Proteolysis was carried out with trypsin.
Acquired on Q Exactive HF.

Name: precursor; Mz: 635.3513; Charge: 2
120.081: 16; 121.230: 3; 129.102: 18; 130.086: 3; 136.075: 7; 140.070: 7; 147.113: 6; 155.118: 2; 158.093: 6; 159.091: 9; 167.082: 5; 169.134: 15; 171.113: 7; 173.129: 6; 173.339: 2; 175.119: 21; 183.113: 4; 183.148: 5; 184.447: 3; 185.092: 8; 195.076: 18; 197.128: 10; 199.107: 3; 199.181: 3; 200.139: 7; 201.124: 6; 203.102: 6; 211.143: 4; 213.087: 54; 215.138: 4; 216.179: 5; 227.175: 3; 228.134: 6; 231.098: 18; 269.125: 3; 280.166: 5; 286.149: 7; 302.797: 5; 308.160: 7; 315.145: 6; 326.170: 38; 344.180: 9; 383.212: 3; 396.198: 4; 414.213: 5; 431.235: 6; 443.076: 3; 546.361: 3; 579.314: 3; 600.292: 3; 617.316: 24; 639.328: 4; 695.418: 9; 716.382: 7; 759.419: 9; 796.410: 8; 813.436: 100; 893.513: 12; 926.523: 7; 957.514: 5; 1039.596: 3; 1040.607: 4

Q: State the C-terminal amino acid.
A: Residue: arginine (R).

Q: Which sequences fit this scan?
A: ETLLPVWQQR (secure, 99%)

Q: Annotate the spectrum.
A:
y1+ 175.119
y3+ 431.235
y4+ 617.316
y5+ 716.382
y6+ 813.436
y7+ 926.523
y8+ 1039.596
b2+ 231.098
b3+ 344.180
y1-NH3+ 158.093
y2-NH3+ 286.149
y3-NH3+ 414.213
y4-NH3+ 600.292
y6-NH3+ 796.410
b2-H2O+ 213.087
b3-H2O+ 326.170
a2+ 203.102
PV-CO internal 169.134
LP-CO internal 183.148
PV internal 197.128
LL-CO internal 199.181
LP internal 211.143
TL internal 215.138
LL internal 227.175
WQ internal 315.145
PVWQQ internal 639.328
W immonium 159.091
y8+ isotope 1040.607

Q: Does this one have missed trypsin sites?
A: No missed sites.